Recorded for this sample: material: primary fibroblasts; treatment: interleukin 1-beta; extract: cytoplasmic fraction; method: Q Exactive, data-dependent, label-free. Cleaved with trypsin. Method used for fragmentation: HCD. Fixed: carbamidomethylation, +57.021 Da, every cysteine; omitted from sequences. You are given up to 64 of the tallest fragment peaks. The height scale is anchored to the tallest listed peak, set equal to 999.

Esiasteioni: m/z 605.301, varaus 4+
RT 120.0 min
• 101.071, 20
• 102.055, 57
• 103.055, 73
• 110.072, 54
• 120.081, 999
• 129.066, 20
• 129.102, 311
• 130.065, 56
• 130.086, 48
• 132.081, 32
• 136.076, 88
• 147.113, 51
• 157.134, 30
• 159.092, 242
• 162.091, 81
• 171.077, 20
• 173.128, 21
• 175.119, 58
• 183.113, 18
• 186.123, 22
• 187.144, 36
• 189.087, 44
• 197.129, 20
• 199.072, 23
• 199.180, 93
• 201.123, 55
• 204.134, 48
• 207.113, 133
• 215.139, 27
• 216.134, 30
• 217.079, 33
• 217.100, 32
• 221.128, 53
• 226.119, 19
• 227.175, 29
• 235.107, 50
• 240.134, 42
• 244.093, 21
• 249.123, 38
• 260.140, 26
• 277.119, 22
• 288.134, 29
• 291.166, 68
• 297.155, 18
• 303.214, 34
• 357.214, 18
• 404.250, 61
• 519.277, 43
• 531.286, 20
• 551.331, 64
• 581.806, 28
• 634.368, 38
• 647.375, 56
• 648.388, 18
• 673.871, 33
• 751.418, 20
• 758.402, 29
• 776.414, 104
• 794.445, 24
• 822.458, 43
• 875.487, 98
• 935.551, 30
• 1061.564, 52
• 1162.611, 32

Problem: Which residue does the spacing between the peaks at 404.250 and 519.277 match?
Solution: Here the gap is 115.027, a match for aspartate (D) with its residue mass of 115.027.

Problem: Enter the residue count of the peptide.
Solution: Residues: 22.

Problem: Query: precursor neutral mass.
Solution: 2417.175 Da; that is (m/z − 1.00728) times 4.

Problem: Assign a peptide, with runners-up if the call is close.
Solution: FSESSKEGGVTFTWVEKDISGK
Match probability: 99%
Also possible: nothing close

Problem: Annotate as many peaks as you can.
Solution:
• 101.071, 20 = ?
• 102.055, 57 = E immonium
• 103.055, 73 = ?
• 110.072, 54 = ?
• 120.081, 999 = F immonium
• 129.066, 20 = ?
• 129.102, 311 = y1-H2O+
• 130.065, 56 = ?
• 130.086, 48 = y1-NH3+
• 132.081, 32 = ?
• 136.076, 88 = ?
• 147.113, 51 = y1+
• 157.134, 30 = ?
• 159.092, 242 = W immonium
• 162.091, 81 = ?
• 171.077, 20 = ?
• 173.128, 21 = int VT-CO
• 175.119, 58 = ?
• 183.113, 18 = int VT-H2O
• 186.123, 22 = y2-H2O+
• 187.144, 36 = ?
• 189.087, 44 = ?
• 197.129, 20 = ?
• 199.072, 23 = ?
• 199.180, 93 = ?
• 201.123, 55 = int VT
• 204.134, 48 = y2+
• 207.113, 133 = a2+
• 215.139, 27 = ?
• 216.134, 30 = int SK
• 217.079, 33 = ?
• 217.100, 32 = b2-H2O+
• 221.128, 53 = int TF-CO
• 226.119, 19 = ?
• 227.175, 29 = ?
• 235.107, 50 = b2+
• 240.134, 42 = ?
• 244.093, 21 = int EGG
• 249.123, 38 = int TF
• 260.140, 26 = y5++
• 277.119, 22 = ?
• 288.134, 29 = int TW
• 291.166, 68 = y3+
• 297.155, 18 = ?
• 303.214, 34 = ?
• 357.214, 18 = int VEK
• 404.250, 61 = y4+
• 519.277, 43 = y5+
• 531.286, 20 = y9++
• 551.331, 64 = ?
• 581.806, 28 = y10++
• 634.368, 38 = ?
• 647.375, 56 = y6+
• 648.388, 18 = ?
• 673.871, 33 = ?
• 751.418, 20 = ?
• 758.402, 29 = y7-H2O+
• 776.414, 104 = y7+
• 794.445, 24 = ?
• 822.458, 43 = ?
• 875.487, 98 = y8+
• 935.551, 30 = ?
• 1061.564, 52 = y9+
• 1162.611, 32 = y10+

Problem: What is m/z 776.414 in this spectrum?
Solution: The ion y7+ gives the peak at m/z 776.414; it corresponds to the last 7 residues (EKDISGK), charge 1+.

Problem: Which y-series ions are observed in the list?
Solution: y1, y2, y3, y4, y5, y6, y7, y8, y9 and y10.

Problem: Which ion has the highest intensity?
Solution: What appears at m/z 120.081 is F immonium, namely the immonium ion of phenylalanine.